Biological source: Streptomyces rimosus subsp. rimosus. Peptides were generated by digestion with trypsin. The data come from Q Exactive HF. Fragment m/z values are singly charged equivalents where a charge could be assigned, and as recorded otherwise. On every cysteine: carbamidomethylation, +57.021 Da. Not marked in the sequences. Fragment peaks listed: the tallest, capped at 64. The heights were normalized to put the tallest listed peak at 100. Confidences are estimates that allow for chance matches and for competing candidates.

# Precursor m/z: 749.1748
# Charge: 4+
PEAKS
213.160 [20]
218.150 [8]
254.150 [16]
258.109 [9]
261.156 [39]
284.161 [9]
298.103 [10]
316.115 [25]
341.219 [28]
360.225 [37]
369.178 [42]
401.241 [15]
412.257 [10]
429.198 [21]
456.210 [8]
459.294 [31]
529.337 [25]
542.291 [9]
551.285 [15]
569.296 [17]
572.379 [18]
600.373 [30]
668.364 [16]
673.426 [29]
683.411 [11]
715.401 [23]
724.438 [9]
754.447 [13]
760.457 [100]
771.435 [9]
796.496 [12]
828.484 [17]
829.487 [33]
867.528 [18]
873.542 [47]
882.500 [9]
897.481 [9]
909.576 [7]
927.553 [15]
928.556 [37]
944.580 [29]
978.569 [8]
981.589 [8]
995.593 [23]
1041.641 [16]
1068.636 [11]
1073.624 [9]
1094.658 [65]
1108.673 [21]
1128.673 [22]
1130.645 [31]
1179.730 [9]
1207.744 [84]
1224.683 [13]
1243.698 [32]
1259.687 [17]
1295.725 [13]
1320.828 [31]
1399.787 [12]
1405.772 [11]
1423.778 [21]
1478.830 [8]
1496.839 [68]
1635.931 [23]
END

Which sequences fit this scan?
VIQAGSSKPLLIIAEDVEGEALSTLVVNK
Est. probability: 99%

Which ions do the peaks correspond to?
261.16	y2
360.23	y3
459.29	y4
572.38	y5
673.43	y6
760.46	y7
873.54	y8
944.58	y9
1073.62	y10
1130.65	y11
1259.69	y12
213.16	b2
341.22	b3
412.26	b4
771.44	b8
1094.66	b11
1207.74	b12
1320.83	b13
1635.93	b16
927.55	y9-NH3
258.11	internal GEA
298.10	internal AED-H2O
316.12	internal AED
401.24	internal STLV
429.20	internal IAED

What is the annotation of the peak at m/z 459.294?
Peak m/z 459.294 -> y4: the last 4 residues (VVNK), charge 1+.